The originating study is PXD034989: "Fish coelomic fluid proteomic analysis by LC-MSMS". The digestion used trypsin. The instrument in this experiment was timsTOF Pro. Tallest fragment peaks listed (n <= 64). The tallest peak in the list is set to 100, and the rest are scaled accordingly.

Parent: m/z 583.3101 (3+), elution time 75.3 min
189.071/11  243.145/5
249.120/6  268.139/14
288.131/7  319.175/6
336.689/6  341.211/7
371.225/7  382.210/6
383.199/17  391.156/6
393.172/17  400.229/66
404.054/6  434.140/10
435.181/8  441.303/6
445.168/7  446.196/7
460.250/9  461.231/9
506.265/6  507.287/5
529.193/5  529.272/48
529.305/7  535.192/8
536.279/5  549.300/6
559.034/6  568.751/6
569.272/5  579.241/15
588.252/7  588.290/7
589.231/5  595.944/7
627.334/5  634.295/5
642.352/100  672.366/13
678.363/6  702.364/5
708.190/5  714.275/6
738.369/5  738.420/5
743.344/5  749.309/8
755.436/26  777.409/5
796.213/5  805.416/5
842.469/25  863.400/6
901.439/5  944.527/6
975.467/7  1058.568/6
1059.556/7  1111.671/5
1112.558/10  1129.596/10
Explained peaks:
- 371.23: b(4)
- 383.20: y(3)-NH3
- 393.17: int. SGFT
- 400.23: y(3)
- 529.27: y(4)
- 642.35: y(5)
- 672.37: b(7)-H2O
- 738.42: y(6)-NH3
- 755.44: y(6)
- 777.41: a(8)
- 805.42: b(8)
- 842.47: y(7)
- 975.47: b(10)-H2O
- 1112.56: y(10)-NH3
- 1129.60: y(10)
Potential peptides:
* LLSGFTADTSLLEPQR	99%
Modifications: none
Chemical formula: C77H126N20O26
Precursor error: -3.9 ppm
Share of listed intensity explained: 53%
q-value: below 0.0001
Observed mass: 1746.908 Da